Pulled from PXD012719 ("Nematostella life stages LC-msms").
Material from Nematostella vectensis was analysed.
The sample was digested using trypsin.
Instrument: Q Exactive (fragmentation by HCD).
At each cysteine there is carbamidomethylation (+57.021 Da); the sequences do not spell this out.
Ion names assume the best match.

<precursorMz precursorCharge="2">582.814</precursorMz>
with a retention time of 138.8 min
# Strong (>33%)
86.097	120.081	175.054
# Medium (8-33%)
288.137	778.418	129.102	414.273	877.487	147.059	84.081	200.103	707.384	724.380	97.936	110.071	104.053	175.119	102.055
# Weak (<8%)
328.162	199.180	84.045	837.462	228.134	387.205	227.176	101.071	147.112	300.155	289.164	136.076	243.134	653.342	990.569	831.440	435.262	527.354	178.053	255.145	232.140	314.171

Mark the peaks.
175.12 [y1 +R], 232.14 [y2 +G], 707.38 [y6], 778.42 [y7 +A], 877.49 [y8 +V], 990.57 [y9 +L], 175.05 [b1 +(carb)-M], 288.14 [b2 +L], 387.21 [b3 +V], 147.06 [a1], 228.13 [int NL], 86.10 [Imm-L/I], 104.05 [Imm-M], 120.08 [Imm-F]

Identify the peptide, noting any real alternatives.
(carb)-MLVATNLFGR
Estimated probability: 0.90

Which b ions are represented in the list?
b1, b2 and b3.